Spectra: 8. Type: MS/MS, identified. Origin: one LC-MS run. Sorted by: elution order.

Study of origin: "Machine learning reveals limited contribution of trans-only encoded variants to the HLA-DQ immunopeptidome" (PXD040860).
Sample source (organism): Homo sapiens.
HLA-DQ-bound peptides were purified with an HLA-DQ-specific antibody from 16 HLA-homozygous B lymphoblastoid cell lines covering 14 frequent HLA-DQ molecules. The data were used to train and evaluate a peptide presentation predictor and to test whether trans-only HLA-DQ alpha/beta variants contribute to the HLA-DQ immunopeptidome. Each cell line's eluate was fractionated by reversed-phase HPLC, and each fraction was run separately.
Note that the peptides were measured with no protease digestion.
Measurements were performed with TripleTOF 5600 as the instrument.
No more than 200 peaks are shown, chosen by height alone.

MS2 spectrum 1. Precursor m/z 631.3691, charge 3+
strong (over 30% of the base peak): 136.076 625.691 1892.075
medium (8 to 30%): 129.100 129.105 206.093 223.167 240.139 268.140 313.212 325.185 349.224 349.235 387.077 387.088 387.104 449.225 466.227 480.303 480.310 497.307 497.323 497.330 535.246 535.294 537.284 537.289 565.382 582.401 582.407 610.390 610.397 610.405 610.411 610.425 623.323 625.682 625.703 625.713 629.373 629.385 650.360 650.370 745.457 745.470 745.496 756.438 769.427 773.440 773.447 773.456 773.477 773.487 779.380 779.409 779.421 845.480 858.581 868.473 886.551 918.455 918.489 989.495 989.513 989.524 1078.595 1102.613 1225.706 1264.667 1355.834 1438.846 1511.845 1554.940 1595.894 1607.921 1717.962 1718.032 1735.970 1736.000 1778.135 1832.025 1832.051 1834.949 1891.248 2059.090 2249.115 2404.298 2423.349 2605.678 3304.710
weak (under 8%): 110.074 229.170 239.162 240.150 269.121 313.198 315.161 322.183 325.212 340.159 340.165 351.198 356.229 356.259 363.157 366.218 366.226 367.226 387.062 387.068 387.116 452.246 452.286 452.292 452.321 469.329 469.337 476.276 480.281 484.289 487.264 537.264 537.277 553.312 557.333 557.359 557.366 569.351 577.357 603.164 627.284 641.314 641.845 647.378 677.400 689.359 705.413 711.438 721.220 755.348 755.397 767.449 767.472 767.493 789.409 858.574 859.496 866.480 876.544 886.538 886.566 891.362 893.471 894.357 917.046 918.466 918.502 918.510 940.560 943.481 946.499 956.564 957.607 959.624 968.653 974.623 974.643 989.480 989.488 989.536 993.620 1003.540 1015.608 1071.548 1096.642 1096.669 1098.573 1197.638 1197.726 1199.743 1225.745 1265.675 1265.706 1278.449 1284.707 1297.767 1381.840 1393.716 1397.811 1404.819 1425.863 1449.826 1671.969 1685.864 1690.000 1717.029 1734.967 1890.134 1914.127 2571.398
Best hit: RQVLIYLARELAAGYR
Probability: 99%
Peak identities:
ion	m/z
imm Y	136.08
b2-NH3	268.14
b3-H2O	366.23
y4-NH3	449.23
a4	469.33
b4-NH3	480.30
b4	497.32
y5	537.28
b9 2+	557.36
b5	610.41
precursor-NH3 3+	625.69
y11 2+	641.85
y6	650.36
b12-NH3 2+	705.41
b6-NH3	756.44
b6	773.48
y7	779.41
b15 2+	859.50
b7	886.55
y8-NH3	918.49
b8-NH3	940.56
b8	957.61
y9-NH3	989.51
b9-NH3	1096.67
y10-NH3	1102.61
b10-NH3	1225.71
y11-H2O	1264.67
y11-H2O M+1	1265.68
b11	1355.83
b14	1554.94
y14	1607.92
a15	1690.00
b15	1717.96
y15	1736.00

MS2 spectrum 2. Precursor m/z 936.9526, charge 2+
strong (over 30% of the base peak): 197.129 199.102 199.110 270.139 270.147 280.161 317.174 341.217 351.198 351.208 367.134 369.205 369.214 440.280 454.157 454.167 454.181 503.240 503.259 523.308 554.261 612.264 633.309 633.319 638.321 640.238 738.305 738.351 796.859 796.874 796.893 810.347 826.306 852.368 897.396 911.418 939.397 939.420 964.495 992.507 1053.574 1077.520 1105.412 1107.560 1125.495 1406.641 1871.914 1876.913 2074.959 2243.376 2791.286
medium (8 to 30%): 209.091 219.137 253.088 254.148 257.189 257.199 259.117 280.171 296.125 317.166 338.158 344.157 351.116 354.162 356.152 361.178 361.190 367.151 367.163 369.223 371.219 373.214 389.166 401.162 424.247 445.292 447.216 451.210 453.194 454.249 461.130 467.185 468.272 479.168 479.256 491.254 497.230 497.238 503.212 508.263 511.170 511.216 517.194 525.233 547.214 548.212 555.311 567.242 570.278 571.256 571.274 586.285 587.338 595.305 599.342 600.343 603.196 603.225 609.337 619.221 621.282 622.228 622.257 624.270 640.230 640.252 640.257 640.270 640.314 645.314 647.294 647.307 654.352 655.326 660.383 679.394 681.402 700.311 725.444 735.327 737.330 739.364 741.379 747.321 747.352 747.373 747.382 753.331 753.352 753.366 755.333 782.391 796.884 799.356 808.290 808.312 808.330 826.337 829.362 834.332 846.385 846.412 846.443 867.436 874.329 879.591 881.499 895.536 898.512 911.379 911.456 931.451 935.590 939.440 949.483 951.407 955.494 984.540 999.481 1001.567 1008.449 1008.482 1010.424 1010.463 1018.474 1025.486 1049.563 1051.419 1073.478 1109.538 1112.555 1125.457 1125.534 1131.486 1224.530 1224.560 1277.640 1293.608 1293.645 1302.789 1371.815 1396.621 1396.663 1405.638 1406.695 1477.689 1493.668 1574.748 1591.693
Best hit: VPTAVWSGGHDWLADVY
Probability: 90%
Peak identities:
ion	m/z
b2	197.13
b3-H2O	280.16
a4	341.22
b4-H2O	351.20
b4	369.21
b5	468.27
b11 2+	554.26
b12 2+	647.29
b6	654.35
b14 2+	739.36
b7	741.38
b15 2+	796.87
b16 2+	846.41
a10	964.50
b10	992.51
y8	1018.47
b12	1293.61
b13	1406.70
b14	1477.69
b15-H2O	1574.75

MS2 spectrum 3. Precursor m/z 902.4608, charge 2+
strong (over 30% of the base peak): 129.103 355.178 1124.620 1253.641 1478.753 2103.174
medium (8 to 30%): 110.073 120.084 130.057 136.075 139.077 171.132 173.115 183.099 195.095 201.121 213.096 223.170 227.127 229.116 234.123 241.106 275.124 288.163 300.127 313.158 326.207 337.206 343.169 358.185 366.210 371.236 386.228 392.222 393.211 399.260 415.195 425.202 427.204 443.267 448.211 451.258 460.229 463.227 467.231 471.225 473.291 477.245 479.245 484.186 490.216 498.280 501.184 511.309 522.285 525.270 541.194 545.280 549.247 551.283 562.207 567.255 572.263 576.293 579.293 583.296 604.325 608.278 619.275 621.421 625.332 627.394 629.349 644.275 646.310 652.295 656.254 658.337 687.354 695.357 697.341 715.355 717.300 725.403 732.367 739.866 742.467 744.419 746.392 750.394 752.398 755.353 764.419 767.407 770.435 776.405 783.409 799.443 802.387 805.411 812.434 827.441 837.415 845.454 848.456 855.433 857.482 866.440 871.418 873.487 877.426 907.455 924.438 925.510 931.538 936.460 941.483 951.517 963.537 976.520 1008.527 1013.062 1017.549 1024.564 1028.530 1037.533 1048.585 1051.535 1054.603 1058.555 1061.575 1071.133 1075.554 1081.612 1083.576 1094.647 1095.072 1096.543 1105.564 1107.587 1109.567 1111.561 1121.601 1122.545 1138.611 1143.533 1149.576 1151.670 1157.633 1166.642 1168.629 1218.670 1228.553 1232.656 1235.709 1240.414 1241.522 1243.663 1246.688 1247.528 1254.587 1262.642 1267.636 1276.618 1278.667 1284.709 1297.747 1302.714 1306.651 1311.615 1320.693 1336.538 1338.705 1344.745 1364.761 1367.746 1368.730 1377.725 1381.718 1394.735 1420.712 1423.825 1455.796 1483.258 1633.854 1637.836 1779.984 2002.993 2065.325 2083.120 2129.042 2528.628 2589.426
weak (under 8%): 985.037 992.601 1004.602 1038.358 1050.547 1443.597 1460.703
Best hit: LPDPQESIQRAAANFF
Probability: 90%
Peak identities:
ion	m/z
imm F	120.08
y2	313.16
y3	427.20
b5	551.28
y13 2+	739.87
b14 2+	746.39
y15-NH3 2+	837.42
y8-NH3	907.46
b9	1008.53
y9	1037.53
y10-NH3	1107.59
y11	1253.64
b12	1306.65
b13	1377.73
y12	1381.72
y13	1478.75

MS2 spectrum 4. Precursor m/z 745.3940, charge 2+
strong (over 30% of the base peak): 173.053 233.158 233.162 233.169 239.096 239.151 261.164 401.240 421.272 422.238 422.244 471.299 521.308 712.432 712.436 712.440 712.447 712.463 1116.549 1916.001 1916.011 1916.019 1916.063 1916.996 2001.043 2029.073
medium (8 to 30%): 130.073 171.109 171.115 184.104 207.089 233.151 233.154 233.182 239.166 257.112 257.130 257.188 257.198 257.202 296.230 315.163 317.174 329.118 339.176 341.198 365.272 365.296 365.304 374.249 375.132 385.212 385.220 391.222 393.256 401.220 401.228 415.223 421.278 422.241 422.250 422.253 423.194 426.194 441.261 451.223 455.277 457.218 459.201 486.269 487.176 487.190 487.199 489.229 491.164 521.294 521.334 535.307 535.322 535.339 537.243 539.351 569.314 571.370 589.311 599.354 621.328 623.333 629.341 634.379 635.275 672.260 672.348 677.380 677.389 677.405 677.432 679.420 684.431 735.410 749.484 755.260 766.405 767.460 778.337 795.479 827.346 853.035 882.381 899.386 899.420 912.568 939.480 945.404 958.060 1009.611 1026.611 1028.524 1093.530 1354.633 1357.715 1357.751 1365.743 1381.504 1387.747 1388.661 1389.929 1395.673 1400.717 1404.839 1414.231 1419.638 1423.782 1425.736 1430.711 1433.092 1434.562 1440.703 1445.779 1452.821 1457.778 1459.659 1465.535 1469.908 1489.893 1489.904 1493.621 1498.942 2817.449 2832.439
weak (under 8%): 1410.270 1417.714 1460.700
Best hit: FILPIGATVNMDGAA
Probability: 90%
Peak identities:
ion	m/z
a2	233.17
b2	261.16
b3	374.25
b4	471.30
b7	712.44
y8	778.34
b8-H2O	795.48
b9	912.57
b10	1026.61
y12	1116.55
b14	1400.72

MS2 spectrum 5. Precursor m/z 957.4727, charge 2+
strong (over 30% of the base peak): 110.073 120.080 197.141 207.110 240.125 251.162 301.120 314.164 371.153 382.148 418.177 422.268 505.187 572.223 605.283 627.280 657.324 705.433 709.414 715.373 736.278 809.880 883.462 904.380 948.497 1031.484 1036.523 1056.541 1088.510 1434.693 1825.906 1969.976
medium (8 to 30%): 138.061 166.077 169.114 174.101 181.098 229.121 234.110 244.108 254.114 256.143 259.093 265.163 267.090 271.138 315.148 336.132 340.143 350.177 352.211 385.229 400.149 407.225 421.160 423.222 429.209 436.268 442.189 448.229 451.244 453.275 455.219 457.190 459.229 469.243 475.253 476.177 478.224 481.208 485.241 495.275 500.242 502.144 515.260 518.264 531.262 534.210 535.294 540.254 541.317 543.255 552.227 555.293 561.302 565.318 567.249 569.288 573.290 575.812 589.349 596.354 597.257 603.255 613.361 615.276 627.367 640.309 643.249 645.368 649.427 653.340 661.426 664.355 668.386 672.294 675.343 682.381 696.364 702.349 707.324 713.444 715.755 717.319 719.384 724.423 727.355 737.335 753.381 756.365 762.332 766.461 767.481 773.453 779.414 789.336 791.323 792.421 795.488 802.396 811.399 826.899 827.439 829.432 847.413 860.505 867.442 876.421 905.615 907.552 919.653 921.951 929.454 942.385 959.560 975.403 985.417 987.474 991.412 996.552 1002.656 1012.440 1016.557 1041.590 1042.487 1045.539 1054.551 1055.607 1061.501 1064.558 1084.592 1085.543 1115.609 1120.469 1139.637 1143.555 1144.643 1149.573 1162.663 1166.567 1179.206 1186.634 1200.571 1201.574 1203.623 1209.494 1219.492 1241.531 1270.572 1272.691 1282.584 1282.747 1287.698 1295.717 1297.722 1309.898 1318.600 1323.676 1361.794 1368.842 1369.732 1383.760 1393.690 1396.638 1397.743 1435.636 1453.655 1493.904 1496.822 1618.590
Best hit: VPVPSFSDSDPAAIIHDF
Probability: 90%
Peak identities:
ion	m/z
imm H	110.07
imm F	120.08
y3	418.18
y4	531.26
b6	627.37
y6	715.37
y15 2+	809.88
b8-H2O	811.40
b8	829.43
y8	883.46
b10	1031.48
y10	1085.54
y11	1200.57
y11 M+1	1201.57
y13	1434.69

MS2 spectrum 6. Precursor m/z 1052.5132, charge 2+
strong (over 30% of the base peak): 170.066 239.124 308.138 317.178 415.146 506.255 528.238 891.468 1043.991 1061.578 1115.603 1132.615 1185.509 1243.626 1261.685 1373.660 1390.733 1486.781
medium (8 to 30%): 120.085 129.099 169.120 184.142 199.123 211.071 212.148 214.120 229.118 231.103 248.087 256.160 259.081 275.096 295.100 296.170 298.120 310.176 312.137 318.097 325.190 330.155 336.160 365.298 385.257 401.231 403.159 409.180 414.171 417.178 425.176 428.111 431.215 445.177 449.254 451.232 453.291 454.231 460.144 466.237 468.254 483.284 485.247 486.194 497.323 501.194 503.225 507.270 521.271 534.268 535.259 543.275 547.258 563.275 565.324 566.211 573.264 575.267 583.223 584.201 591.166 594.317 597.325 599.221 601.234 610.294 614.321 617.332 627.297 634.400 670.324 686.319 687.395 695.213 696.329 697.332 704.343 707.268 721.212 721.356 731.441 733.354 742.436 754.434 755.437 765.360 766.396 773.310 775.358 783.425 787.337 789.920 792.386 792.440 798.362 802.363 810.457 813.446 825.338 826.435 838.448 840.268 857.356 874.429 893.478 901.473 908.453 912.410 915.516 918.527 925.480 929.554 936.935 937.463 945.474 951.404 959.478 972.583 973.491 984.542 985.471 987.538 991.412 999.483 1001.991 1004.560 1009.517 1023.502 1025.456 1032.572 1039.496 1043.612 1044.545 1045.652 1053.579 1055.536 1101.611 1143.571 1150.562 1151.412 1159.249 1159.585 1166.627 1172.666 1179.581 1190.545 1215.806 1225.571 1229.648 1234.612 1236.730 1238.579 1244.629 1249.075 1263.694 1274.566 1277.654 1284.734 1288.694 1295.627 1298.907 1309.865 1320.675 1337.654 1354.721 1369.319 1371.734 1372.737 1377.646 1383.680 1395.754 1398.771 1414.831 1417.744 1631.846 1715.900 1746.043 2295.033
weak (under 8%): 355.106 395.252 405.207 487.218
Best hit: WPSDDIEEAGIVAREFGVN
Probability: 99%
Peak identities:
ion	m/z
y2-H2O	214.12
int PSDD	415.15
b4	486.19
y5-H2O	547.26
b5-H2O	583.22
b5	601.23
y6-NH3	704.34
y6	721.36
y7	792.39
b7-H2O	825.34
y8-NH3	874.43
y8	891.47
b17 2+	936.94
y18 2+	959.48
y9-NH3	987.54
y9	1004.56
precursor-NH3 2+	1043.99
y10-NH3	1044.55
y10	1061.58
y11-NH3	1115.60
y11	1132.62
y12-H2O	1243.63
y12-H2O M+1	1244.63
y13-NH3	1373.66
y14-NH3	1486.78

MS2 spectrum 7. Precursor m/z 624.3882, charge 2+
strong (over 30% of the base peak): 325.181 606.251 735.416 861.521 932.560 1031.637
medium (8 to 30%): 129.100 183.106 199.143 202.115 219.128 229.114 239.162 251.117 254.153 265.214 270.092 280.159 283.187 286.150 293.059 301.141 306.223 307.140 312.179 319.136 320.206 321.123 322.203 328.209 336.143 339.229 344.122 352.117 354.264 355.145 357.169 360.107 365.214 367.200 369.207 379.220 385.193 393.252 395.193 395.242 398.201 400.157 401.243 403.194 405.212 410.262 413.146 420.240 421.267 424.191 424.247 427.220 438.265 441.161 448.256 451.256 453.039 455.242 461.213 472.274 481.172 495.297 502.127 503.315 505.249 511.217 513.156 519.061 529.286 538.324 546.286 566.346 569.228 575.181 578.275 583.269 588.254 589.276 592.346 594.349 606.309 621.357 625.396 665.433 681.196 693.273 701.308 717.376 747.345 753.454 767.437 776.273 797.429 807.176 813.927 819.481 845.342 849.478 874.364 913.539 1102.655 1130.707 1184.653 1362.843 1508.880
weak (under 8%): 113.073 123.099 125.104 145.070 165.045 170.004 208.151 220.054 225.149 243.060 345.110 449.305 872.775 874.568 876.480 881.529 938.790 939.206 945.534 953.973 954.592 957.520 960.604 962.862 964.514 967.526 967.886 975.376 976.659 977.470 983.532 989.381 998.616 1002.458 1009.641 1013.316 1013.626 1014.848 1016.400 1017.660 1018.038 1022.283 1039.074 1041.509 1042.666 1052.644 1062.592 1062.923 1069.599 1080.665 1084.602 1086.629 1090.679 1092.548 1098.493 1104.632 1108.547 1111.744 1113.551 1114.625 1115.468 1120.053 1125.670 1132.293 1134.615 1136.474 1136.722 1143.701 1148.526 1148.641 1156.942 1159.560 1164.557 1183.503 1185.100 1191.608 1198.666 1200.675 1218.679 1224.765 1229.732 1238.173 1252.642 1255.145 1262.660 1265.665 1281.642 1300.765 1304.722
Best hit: APGVIPGIVGAVVV
Probability: 95%
Peak identities:
ion	m/z
y2-H2O	199.14
b4	325.18
b5	438.27
b7	592.35
b10	861.52
b11	932.56
b12-H2O	1013.63
b12	1031.64
b13	1130.71

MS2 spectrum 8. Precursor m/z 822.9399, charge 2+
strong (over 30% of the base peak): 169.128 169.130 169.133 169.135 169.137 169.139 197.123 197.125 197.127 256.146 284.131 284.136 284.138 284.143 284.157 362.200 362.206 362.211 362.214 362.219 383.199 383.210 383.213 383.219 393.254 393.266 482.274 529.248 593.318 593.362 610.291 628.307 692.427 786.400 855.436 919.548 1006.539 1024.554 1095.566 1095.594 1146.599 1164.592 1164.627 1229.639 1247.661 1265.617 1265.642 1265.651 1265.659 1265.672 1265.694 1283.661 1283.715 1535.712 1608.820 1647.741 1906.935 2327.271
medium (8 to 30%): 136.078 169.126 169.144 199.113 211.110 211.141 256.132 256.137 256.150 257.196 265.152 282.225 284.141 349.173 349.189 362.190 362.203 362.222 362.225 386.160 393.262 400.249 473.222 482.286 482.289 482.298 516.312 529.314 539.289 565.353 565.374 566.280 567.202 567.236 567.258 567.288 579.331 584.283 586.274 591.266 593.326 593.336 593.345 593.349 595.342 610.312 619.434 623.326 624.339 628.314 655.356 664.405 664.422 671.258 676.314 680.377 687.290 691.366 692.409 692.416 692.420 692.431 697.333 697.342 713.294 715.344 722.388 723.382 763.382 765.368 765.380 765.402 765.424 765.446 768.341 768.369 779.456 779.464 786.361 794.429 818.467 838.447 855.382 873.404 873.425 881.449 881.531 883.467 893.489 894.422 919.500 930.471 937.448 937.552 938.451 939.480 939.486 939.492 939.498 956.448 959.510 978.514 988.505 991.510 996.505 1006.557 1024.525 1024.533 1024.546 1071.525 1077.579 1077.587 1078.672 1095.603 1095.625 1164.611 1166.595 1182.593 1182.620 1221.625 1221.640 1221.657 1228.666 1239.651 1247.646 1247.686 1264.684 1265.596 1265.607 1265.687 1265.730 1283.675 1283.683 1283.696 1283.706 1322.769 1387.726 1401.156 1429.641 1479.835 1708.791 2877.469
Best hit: VPIPWVSGTSASTPVF
Probability: 90%
Peak identities:
ion	m/z
a2	169.13
b2	197.13
y2	265.15
y3	362.21
a5	565.35
b5	593.35
a6	664.42
b6	692.42
b7	779.46
b8-H2O	818.47
b9-H2O	919.50
b10-H2O	1006.54
b10	1024.55
b11-H2O	1077.58
b11	1095.59
b12-H2O	1164.61
b12	1182.62
b13-H2O	1265.65
b13	1283.66